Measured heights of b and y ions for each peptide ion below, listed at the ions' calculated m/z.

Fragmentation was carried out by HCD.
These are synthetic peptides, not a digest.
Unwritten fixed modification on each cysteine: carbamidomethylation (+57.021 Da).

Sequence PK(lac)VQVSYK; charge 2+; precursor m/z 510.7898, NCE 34
[147.113,817] y(1), [263.155,99] b(4)^2
[298.176,999] b(2), [310.176,442] y(2)
[312.689,23] b(5)^2, [356.205,72] b(6)^2
[397.208,562] y(3), [397.245,546] b(3)
[462.263,50] y(7)^2, [496.277,239] y(4)
[525.303,603] b(4), [624.335,173] y(5)
[624.372,201] b(5), [711.404,136] b(6)
[723.404,937] y(6), [874.467,41] b(7)
[923.520,729] y(7)

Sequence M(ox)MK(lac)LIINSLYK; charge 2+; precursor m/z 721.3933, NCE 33
[147.113,512] y(1), [279.083,483] b(2)
[310.176,590] y(2), [423.260,265] y(3)
[479.199,818] b(3), [510.292,213] y(4)
[592.283,260] b(4), [624.335,450] y(5)
[705.367,157] b(5), [737.419,626] y(6)
[850.503,999] y(7), [963.587,923] y(8)
[1163.703,831] y(9)

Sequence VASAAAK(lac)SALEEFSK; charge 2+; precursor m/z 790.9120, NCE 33
[147.113,138] y(1), [171.113,379] b(2)
[234.145,180] y(2), [258.145,205] b(3)
[329.182,171] b(4), [381.213,263] y(3)
[400.219,134] b(5), [412.213,56] y(7)^2
[471.256,58] b(6), [510.256,272] y(4)
[536.288,67] b(11)^2, [555.787,41] y(9)^2
[591.306,113] y(10)^2, [626.825,27] y(11)^2
[639.298,282] y(5), [671.372,58] b(7)
[752.383,263] y(6), [823.420,329] y(7)
[910.452,999] y(8), [1110.568,620] y(9)
[1181.605,659] y(10), [1252.642,477] y(11)
[1323.679,113] y(12), [1410.711,180] y(13)
[1481.748,23] y(14)

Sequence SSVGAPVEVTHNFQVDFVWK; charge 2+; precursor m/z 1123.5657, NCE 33
[147.113,471] y(1), [175.071,121] b(2)
[331.161,331] b(4), [333.192,999] y(2)
[432.261,142] y(3), [579.329,177] y(4)
[694.356,139] y(5), [727.357,152] b(14)^2
[727.362,152] b(8), [922.970,249] y(15)^2
[1319.653,226] y(10), [1420.701,116] y(11)
[1844.933,158] y(15)

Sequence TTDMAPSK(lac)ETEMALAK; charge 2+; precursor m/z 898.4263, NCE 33
[147.113,225] y(1), [203.103,79] b(2)
[218.150,95] y(2), [318.130,530] b(3)
[331.234,62] y(3), [402.271,56] y(4)
[520.207,49] b(5), [533.312,119] y(5)
[638.826,281] y(11)^2, [662.354,51] y(6)
[674.345,56] y(12)^2, [763.402,146] y(7)
[892.444,128] y(8), [1092.561,61] y(9)
[1179.593,139] y(10), [1276.645,999] y(11)
[1347.682,188] y(12)

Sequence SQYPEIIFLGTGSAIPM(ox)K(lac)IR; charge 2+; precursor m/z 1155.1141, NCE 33
[175.119,323] y(1), [216.098,999] b(2)
[288.203,81] y(2), [379.161,364] b(3)
[476.214,25] b(4), [488.319,122] y(3)
[605.257,136] b(5), [635.354,21] y(4)
[718.341,209] b(6), [732.407,938] y(5)
[831.425,81] b(7), [845.491,109] y(6)
[916.528,96] y(7), [917.511,49] y(16)^2
[978.493,82] b(8), [1003.560,99] y(8)
[1060.582,296] y(9), [1091.577,57] b(9)
[1161.630,214] y(10), [1218.651,898] y(11)
[1331.735,371] y(12), [1478.804,570] y(13)
[1591.888,209] y(14), [1704.972,40] y(15)
[1931.067,62] y(17)

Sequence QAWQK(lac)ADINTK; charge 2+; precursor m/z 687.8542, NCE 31
[147.113,324] y(1), [200.103,610] b(2)
[248.160,419] y(2), [357.682,9] b(5)^2
[362.203,663] y(3), [386.182,499] b(3)
[475.287,545] y(4), [495.267,122] y(8)^2
[507.256,15] b(8)^2, [514.241,126] b(4)
[588.306,158] y(9)^2, [590.314,495] y(5)
[661.352,999] y(6), [714.357,33] b(5)
[785.394,15] b(6), [861.468,759] y(7)
[900.421,10] b(7), [989.526,432] y(8)
[1127.548,6] b(9), [1175.605,416] y(9)
[1228.596,10] b(10), [1246.643,70] y(10)

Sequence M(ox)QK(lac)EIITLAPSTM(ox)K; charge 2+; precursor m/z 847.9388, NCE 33
[147.113,240] y(1), [276.101,29] b(2)
[294.148,100] y(2), [395.196,119] y(3)
[476.217,65] b(3), [482.228,56] y(4)
[579.281,999] y(5), [605.260,98] b(4)
[650.318,411] y(6), [718.344,51] b(5)
[763.402,172] y(7)